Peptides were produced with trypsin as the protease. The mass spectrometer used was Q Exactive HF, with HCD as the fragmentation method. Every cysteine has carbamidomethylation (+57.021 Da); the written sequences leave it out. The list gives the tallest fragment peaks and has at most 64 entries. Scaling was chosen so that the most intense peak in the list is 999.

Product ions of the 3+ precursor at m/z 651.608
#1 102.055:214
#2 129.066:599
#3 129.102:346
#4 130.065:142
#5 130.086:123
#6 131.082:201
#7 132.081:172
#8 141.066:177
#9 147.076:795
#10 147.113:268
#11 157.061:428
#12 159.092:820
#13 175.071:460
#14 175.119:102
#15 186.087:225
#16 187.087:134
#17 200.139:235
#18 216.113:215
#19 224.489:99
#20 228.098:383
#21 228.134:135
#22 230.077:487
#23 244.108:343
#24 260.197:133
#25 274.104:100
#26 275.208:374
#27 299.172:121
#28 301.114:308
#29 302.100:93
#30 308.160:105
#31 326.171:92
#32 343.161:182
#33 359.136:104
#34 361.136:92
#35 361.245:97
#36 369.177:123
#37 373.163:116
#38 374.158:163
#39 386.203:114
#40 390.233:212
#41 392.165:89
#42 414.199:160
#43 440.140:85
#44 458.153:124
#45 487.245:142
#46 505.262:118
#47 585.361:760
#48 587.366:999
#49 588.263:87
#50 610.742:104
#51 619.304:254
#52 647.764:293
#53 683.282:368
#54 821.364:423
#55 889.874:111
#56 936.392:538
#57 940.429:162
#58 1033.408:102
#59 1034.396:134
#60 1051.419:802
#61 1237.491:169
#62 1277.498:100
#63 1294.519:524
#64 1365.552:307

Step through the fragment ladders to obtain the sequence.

The neutral mass calculated from the precursor m/z 651.608 and charge 3+ is 1951.802 Da.

y series from the C-terminal end, starting value H2O + H+ (19.018):
y1 147.113: +128.095 = K
y2 275.208: +128.095 = K
y3 390.233: +115.025 = D
y4 505.262: +115.029 = D
y5 619.304: +114.042 = N
y7 821.364: +202.060 = possibly A + M, or D + S
y8 936.392: +115.028 = D
y9 1051.419: +115.027 = D
y10 1237.491: +186.072 = W
y11 1294.519: +57.028 = G
y12 1365.552: +71.033 = A
End of the y ladder to MH+: 587.26 = a gap that this step does not resolve

Stepping through the b ions from the N-terminus, beginning from a proton (1.007):
b2 175.071: +174.064 = perhaps S + S
b ion 361.136: +186.065 = possibly W, or A + D, or E + G
b ion 588.263: +227.127 = possibly A + R, or L/I + N, or Q + V

That gives <174.064><186.065><227.127>AGWDD<202.060>NDDKK; these steps do not settle the rest.

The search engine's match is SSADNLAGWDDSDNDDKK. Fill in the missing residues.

SS accounts for the 174.064 gap (calc. 174.064).
AD accounts for the 186.065 gap (calc. 186.064).
NL accounts for the 227.127 gap (calc. 227.127).
SD accounts for the 202.060 gap (calc. 202.059).
Its calculated mass is 1951.803 Da, and the precursor gives 1951.802.

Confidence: very high
Annotated peaks:
y1	147.113
y2	275.208
y3	390.233
y4	505.262
y5	619.304
y7	821.364
y8	936.392
y9	1051.419
y10	1237.491
y11	1294.519
y11^2	647.764
y12	1365.552
y12^2	683.282
y16^2	889.874
b2	175.071
b4	361.136
b6	588.263
y1-H2O	129.102
y1-NH3	130.086
y9-H2O	1033.408
y9-NH3	1034.396
y10-NH3^2	610.742
y11-NH3	1277.498
b2-H2O	157.061
b3-H2O	228.098
b5-NH3	458.153
a2	147.076
AG internal	129.066
NL-CO internal	200.139
GW-CO internal	216.113
NL internal	228.134
DN internal	230.077
GW internal	244.108
SAD internal	274.104
NLA internal	299.172
ADN internal	301.114
DNL internal	343.161
GWD internal	359.136
ADNL internal	414.199
immonium W	159.092